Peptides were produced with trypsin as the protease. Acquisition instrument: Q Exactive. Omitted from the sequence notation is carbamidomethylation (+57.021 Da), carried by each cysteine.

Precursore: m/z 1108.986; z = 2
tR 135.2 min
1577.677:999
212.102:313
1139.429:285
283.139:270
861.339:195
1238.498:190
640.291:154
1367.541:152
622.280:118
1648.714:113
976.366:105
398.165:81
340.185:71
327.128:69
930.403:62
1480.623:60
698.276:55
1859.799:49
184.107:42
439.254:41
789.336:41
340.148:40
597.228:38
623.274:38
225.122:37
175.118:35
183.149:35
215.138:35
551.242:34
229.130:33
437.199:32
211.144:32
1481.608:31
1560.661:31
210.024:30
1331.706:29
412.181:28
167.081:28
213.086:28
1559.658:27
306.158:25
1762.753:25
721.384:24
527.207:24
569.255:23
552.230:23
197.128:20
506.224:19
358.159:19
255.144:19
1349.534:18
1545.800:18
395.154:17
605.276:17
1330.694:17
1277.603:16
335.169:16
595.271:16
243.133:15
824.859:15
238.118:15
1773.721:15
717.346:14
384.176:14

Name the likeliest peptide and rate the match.
* ELDPNAPLEVYDYTCMMR (prob. 0.99)

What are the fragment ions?
175.118 y1; 183.149 int PL-CO; 184.107 int PN-CO; 211.144 int PL; 212.102 int PN; 213.086 int DP; 215.138 a2; 225.122 b2-H2O; 243.133 b2; 283.139 int PNA; 306.158 y2; 327.128 int DPN; 340.148 b3-H2O; 340.185 int PLE; 358.159 b3; 398.165 int DPNA; 437.199 y3; 439.254 int PLEV; 551.242 b5-H2O; 552.230 b5-NH3; 569.255 b5; 597.228 y4; 622.280 b6-H2O; 640.291 b6; 698.276 y5; 717.346 int PLEVYD; 789.336 y12^2+; 824.859 y13^2+; 861.339 y6; 930.403 y15^2+; 976.366 y7; 1139.429 y8; 1238.498 y9; 1349.534 y10-H2O; 1367.541 y10; 1480.623 y11; 1559.658 y12-H2O; 1560.661 y12-NH3; 1577.677 y12; 1648.714 y13; 1762.753 y14; 1859.799 y15

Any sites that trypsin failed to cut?
None.